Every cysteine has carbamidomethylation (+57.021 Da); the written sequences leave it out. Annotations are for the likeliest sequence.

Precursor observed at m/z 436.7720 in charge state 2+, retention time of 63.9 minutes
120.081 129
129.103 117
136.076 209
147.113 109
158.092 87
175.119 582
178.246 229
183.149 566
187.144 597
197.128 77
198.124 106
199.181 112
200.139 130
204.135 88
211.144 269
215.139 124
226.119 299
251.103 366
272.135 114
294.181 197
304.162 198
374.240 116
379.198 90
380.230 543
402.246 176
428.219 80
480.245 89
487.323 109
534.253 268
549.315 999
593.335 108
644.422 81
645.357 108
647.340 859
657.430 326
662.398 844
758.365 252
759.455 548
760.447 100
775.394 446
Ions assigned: 120.081: imm. F; 158.092: y1-NH3; 175.119: y1; 183.149: a2; 211.144: b2; 272.135: y2-NH3; 380.230: y6++; 402.246: y3; 549.315: y4; 662.398: y5; 759.455: y6
Likeliest peptide: IPLFLNR, probability 0.99
Molecular formula: C42H69N11O9
Monoisotopic mass: 871.5280 Da
Mass error: +1.7 ppm
Share of listed intensity explained: 45%
Bond coverage: 5 of 6
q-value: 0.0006

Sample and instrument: Sample origin: Moorella thermoacetica ATCC 39073. Sample details: strain: ATCC 39073. Enzyme: trypsin. Fragmentation: HCD; instrument: Orbitrap Fusion Lumos.